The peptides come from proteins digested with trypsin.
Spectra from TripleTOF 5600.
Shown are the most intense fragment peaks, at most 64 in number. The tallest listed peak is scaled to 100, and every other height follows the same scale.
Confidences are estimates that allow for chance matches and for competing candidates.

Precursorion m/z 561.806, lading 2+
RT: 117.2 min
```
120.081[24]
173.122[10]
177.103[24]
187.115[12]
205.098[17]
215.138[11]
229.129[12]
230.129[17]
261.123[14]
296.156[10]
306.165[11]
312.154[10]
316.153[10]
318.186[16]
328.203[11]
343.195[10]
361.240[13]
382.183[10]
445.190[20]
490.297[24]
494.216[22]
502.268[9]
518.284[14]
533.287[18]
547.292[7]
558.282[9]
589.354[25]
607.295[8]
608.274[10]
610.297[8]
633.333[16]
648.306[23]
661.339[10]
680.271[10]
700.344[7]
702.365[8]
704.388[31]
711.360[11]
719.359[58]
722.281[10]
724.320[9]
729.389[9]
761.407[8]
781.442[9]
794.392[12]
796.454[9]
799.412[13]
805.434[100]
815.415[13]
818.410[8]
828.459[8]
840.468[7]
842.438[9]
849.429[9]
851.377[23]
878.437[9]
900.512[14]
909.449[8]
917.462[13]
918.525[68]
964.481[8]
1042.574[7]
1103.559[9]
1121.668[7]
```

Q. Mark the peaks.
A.
361.240  y3
490.297  y4
589.354  y5
704.388  y6
805.434  y7
918.525  y8
533.287  y9++
205.098  b2
318.186  b3
633.333  b6
900.512  y8-H2O
177.103  a2
316.153  internal TDV
120.081  imm F

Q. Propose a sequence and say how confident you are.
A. GFLTDVEITK
Chance of being right: 0.99